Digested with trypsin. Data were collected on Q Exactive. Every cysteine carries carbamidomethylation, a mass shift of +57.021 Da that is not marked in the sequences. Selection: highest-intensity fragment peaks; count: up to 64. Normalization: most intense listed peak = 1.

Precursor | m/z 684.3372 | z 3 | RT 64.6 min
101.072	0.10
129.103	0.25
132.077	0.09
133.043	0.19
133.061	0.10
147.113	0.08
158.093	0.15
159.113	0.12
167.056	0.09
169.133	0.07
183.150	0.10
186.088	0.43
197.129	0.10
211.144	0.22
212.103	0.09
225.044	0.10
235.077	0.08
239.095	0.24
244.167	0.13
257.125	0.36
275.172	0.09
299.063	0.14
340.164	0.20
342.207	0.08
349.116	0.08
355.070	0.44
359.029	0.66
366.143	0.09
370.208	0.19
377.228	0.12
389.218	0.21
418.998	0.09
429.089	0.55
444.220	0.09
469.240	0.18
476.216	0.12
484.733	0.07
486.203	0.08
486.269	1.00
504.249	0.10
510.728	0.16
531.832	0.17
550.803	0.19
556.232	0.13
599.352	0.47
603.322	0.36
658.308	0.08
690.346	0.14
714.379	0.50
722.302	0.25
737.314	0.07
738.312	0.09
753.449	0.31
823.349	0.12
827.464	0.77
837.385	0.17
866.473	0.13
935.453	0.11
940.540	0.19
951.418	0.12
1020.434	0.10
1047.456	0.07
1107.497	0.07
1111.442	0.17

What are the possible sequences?
KIM(+15.99)DVSM(+15.99)NCILDLPNQK [99%]

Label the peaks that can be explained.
[(486.269, "y4"), (827.464, "y7"), (714.379, "y6"), (599.352, "y5"), (603.322, "b5"), (129.103, "y1-18"), (389.218, "b3"), (340.164, "int. PNQ"), (940.540, "y8"), (133.043, "Imm-C(cam)"), (469.240, "y4-17"), (837.385, "b7"), (1111.442, "b9"), (690.346, "b6"), (556.232, "b9^2"), (951.418, "b8"), (476.216, "b8^2"), (101.072, "Imm-Q"), (504.249, "b4"), (275.172, "y2"), (147.113, "y1"), (349.116, "int. SM(+15.99)N"), (1047.456, "b9-64")]